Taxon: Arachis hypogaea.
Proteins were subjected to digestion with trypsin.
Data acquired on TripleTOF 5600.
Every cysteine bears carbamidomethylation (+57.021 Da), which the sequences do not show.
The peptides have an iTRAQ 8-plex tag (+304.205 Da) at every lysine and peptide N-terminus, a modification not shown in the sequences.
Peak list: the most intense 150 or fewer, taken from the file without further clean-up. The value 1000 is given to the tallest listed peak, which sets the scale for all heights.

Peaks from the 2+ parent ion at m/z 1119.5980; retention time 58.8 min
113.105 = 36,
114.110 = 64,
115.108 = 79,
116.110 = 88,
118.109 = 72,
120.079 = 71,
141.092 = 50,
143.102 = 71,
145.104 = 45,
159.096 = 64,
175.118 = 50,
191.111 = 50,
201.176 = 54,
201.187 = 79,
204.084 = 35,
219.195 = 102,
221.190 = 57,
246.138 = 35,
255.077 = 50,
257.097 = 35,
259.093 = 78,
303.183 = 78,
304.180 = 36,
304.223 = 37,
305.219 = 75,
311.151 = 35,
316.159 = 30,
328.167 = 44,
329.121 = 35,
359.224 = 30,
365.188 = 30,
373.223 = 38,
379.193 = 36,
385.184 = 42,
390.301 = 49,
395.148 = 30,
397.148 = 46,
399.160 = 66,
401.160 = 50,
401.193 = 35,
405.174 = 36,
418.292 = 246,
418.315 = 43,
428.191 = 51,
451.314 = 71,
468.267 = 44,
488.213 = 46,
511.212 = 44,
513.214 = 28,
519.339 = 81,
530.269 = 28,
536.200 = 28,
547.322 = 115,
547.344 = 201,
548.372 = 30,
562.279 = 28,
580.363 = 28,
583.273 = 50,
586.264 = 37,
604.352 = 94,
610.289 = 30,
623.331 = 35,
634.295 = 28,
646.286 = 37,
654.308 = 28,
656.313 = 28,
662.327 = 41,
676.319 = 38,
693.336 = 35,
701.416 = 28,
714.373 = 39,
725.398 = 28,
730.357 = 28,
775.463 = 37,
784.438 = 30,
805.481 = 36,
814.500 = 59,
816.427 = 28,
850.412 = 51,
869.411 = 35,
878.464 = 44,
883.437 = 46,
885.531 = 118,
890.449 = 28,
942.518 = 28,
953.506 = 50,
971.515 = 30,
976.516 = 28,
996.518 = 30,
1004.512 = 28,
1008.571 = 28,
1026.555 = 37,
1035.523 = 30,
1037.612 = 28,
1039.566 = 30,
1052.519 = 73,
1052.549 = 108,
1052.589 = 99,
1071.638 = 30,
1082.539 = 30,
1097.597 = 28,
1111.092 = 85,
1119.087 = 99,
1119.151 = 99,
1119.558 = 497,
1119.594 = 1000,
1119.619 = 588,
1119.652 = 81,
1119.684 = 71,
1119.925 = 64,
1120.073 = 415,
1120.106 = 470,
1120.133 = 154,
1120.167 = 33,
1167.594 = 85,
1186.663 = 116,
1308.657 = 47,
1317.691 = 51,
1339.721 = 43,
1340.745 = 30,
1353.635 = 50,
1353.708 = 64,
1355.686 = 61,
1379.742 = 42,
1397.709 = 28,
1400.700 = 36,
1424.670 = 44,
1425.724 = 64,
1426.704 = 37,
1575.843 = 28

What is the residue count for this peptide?
16 residues.

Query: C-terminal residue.
Arginine (R).

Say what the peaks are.
* 175.118 = y1+
* 303.183 = y2+
* 693.336 = y5+
* 1052.549 = y8+
* 1167.594 = y9+
* 1353.635 = y10+
* 1424.670 = y11+
* 418.292 = b1+
* 547.344 = b2+
* 604.352 = b3+
* 701.416 = b4+
* 814.500 = b5+
* 885.531 = b6+
* 1186.663 = b8+
* 1035.523 = y8-NH3+
* 390.301 = a1+
* 519.339 = a2+
* 1111.092 = prec-NH3++
* 1119.594 = prec++
* 405.174 = internal FEQ
* 113.105 = tag reporter
* 114.110 = tag reporter
* 115.108 = tag reporter
* 116.110 = tag reporter
* 118.109 = tag reporter

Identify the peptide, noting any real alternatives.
{"LEGPIAWDVLFNFEQR": 0.99}

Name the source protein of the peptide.
Phospholipase D (plda2, Q2HWT8), residues 409 to 424 (shared; other genes: 2).

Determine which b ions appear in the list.
b1, b2, b3, b4, b5, b6 and b8.

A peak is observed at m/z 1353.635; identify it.
Identity of m/z 1353.635: y10+ - the last 10 residues (WDVLFNFEQR), charge 1+.

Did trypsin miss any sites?
None.